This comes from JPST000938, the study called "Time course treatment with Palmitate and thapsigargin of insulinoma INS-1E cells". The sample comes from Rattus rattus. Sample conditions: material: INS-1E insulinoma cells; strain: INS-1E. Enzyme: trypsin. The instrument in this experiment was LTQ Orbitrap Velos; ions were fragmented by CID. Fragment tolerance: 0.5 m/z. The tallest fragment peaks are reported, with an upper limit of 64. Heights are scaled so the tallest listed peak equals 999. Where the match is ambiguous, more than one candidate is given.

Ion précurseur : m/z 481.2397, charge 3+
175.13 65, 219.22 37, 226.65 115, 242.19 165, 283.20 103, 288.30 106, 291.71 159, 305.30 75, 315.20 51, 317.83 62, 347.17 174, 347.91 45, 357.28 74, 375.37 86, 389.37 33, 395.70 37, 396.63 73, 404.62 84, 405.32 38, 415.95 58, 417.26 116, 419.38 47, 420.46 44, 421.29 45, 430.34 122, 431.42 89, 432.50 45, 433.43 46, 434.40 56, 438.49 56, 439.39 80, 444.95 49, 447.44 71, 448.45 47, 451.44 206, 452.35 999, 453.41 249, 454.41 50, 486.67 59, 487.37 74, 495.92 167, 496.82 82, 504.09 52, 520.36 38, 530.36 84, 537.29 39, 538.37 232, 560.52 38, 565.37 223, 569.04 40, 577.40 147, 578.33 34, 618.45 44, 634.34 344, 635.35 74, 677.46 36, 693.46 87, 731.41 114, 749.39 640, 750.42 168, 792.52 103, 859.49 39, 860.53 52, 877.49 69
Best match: [+304.2054]-M[+15.9949]LQDGC[+57.0215]ELR 99%
Modifications: an iTRAQ 8-plex tag on the N-terminus, oxidation on M1 and carbamidomethylation on C6; Precursor mass error: -2.4 ppm; Matched intensity: 59%; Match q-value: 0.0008; Source protein: 3'-5' exoribonuclease 1 (Eri1, Q5FVR4); Residues: 305-313
Peak labels: {"175.13": "y1", "226.65": "b1^2", "283.20": "b2^2", "288.30": "y2", "317.83": "y5^2", "375.37": "y6^2", "404.62": "b4^2", "417.26": "y3", "430.34": "y7-H2O^2", "439.39": "y7^2", "452.35": "b1", "453.41": "b1 isotope", "495.92": "y8^2", "565.37": "b2", "577.40": "y4", "578.33": "y4 isotope", "634.34": "y5 or b8^2", "693.46": "b3", "731.41": "y6-H2O", "749.39": "y6", "750.42": "y6 isotope", "877.49": "y7"}